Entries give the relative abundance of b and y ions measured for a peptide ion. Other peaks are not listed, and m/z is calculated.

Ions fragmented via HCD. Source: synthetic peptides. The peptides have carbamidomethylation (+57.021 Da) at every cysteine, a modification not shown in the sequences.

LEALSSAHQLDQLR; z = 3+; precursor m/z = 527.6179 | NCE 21
```
243.134 290 [b2]
314.171 70 [b3]
427.255 20 [b4]
534.283 40 [y9 2+]
577.799 190 [y10 2+]
634.341 150 [y11 2+]
669.860 999 [y12 2+]
734.381 160 [y13 2+]
```

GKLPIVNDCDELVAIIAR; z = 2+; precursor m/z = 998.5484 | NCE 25
```
175.119 80 [y1]
186.124 40 [b2]
246.156 30 [y2]
299.208 90 [b3]
359.240 70 [y3]
396.261 30 [b4]
509.345 40 [b5]
543.361 70 [y5]
608.413 90 [b6]
837.483 60 [b8]
849.448 999 [y15 2+]
884.556 30 [y8]
905.990 290 [y16 2+]
1159.614 70 [y10]
1274.641 90 [y11]
1388.684 180 [y12]
1487.752 110 [y13]
1697.889 220 [y15]
```

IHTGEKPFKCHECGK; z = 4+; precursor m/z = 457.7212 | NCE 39
```
147.113 250 [y1]
204.134 370 [y2]
251.150 999 [b2]
315.637 90 [y5 2+]
352.198 100 [b3]
364.165 659 [y3]
388.176 150 [y9 3+]
395.652 80 [y6 2+]
409.219 20 [b4]
459.700 220 [y7 2+]
493.208 380 [y4]
526.578 30 [y13 3+]
533.234 420 [y8 2+]
538.262 50 [b5]
561.257 20 [b14 3+]
572.264 30 [y14 3+]
581.760 509 [y9 2+]
630.266 390 [y5]
645.808 60 [y10 2+]
738.840 50 [y12 2+]
790.297 519 [y6]
918.392 260 [y7]
1065.460 180 [y8]
1162.513 150 [y9]
```

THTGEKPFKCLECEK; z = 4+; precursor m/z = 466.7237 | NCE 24
```
147.113 75 [y1]
239.114 388 [b2]
327.664 60 [b6 2+]
340.162 60 [b3]
376.190 30 [b7 2+]
396.194 60 [b10 3+]
397.183 45 [b4]
404.191 581 [y9 3+]
419.675 75 [y6 2+]
433.889 60 [b11 3+]
436.186 104 [y3]
446.890 30 [y10 3+]
449.725 30 [b8 2+]
476.903 30 [b12 3+]
483.723 30 [y7 2+]
508.911 75 [y12 3+]
513.772 30 [b9 2+]
526.226 253 [b5]
530.246 30 [b13 3+]
542.594 999 [y13 3+]
557.257 75 [y8 2+]
565.229 104 [y4]
573.261 104 [b14 3+]
588.280 179 [y14 3+]
605.783 999 [y9 2+]
650.329 134 [b11 2+]
654.321 104 [b6]
669.831 30 [y10 2+]
678.313 60 [y5]
751.373 45 [b7]
762.863 15 [y12 2+]
838.343 60 [y6]
966.438 15 [y7]
```

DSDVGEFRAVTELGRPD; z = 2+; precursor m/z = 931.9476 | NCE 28
```
231.098 100 [y2]
318.093 40 [b3]
444.220 20 [y4]
557.304 120 [y5]
603.226 20 [b6]
630.838 190 [y11 2+]
723.870 20 [y13 2+]
773.405 999 [y14 2+]
787.394 20 [y7]
816.902 370 [b15 2+]
830.918 40 [y15 2+]
865.429 100 [b16 2+]
874.434 889 [y16 2+]
886.463 20 [y8]
957.500 50 [y9]
1076.501 20 [b10]
1306.591 60 [b12]
1419.675 10 [b13]
```

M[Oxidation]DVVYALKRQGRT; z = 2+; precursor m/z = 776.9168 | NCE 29
```
362.138 100 [b3]
645.886 999 [y11 2+]
703.399 50 [y12 2+]
717.388 250 [b12 2+]
```

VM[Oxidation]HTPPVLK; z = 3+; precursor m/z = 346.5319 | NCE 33
```
147.113 809 [y1]
192.589 230 [b3 2+]
228.663 50 [y4 2+]
243.112 50 [b4 2+]
247.111 70 [b2]
260.197 999 [y2]
277.189 140 [y5 2+]
291.639 50 [b5 2+]
340.165 30 [b6 2+]
359.265 220 [y3]
384.170 400 [b3]
396.242 30 [y7 2+]
456.318 699 [y4]
469.760 10 [y8 2+]
485.218 230 [b4]
553.371 500 [y5]
582.270 30 [b5]
654.419 100 [y6]
679.323 30 [b6]
```

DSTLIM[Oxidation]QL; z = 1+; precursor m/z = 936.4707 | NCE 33
```
260.160 393 [y2]
304.114 382 [b3]
407.196 999 [y3]
417.198 640 [b4]
520.280 157 [y4]
530.282 314 [b5]
```

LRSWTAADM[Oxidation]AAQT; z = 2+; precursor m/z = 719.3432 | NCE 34
```
120.066 110 [y1]
248.124 270 [y2]
270.192 100 [b2]
319.161 30 [y3]
357.224 60 [b3]
358.198 30 [b6 2+]
393.716 60 [b7 2+]
451.230 380 [b8 2+]
524.748 430 [b9 2+]
543.304 120 [b4]
560.266 80 [b10 2+]
595.785 20 [b11 2+]
644.352 210 [b5]
715.389 340 [b6]
786.426 330 [b7]
901.453 999 [b8]
1048.488 220 [b9]
1119.525 190 [b10]
1190.562 300 [b11]
```

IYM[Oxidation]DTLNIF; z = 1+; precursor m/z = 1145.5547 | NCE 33
```
277.155 290 [b2]
279.170 60 [y2]
424.190 599 [b3]
539.217 470 [b4]
640.265 999 [b5]
753.349 350 [b6]
867.392 639 [b7]
980.476 270 [b8]
```

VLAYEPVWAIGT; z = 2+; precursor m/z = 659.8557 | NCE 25
```
120.066 150 [y1]
177.087 380 [y2]
213.160 799 [b2]
284.197 420 [b3]
290.171 200 [y3]
361.208 80 [y4]
447.260 130 [b4]
547.287 120 [y5]
576.303 280 [b5]
673.356 30 [b6]
743.409 180 [y7]
772.424 300 [b7]
872.451 20 [y8]
958.503 360 [b8]
1029.540 999 [b9]
1106.552 30 [y10]
1142.625 170 [b10]
1199.646 30 [b11]
```

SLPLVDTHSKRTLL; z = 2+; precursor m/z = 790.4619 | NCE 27
```
201.123 30 [b2]
298.176 40 [b3]
411.260 20 [b4]
502.335 30 [y4]
510.329 20 [b5]
535.801 10 [y9 2+]
585.336 60 [y10 2+]
625.356 20 [b6]
630.430 20 [y5]
641.878 10 [y11 2+]
668.373 20 [b12 2+]
690.404 999 [y12 2+]
717.462 40 [y6]
724.915 60 [b13 2+]
746.946 30 [y13 2+]
854.521 40 [y7]
955.568 70 [y8]
1070.595 110 [y9]
1169.664 70 [y10]
1282.748 40 [y11]
1379.801 80 [y12]
```

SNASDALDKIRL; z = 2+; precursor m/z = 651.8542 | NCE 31
```
132.102 60 [y1]
202.082 999 [b2]
273.119 460 [b3]
288.203 240 [y2]
360.151 70 [b4]
401.287 150 [y3]
414.769 120 [y7 2+]
472.282 70 [y8 2+]
475.178 90 [b5]
515.798 360 [y9 2+]
529.382 380 [y4]
546.215 60 [b6]
551.317 589 [y10 2+]
586.307 190 [b11 2+]
608.338 170 [y11 2+]
644.409 450 [y5]
659.299 40 [b7]
757.493 360 [y6]
774.326 50 [b8]
828.530 450 [y7]
902.421 20 [b9]
943.557 430 [y8]
1015.505 50 [b10]
1030.589 599 [y9]
1101.626 370 [y10]
```